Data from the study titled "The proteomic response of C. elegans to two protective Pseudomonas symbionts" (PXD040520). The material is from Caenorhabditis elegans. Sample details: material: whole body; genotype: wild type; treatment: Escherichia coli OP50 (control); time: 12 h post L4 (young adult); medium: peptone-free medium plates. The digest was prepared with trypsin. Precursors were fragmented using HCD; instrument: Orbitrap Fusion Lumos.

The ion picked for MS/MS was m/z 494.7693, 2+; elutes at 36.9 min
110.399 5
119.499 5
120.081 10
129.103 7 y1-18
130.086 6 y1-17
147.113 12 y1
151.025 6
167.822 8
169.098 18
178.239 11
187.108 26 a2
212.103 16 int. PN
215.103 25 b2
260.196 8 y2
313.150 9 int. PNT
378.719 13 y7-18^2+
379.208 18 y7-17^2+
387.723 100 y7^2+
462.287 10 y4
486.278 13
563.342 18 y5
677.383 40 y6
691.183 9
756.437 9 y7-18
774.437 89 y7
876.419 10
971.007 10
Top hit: VDPNTTTLK, 99%
Elemental formula: C42H73N11O16 | Precursor mass error: +0.4 ppm | Matched intensity: 79% | Bonds covered: 6 of 8 | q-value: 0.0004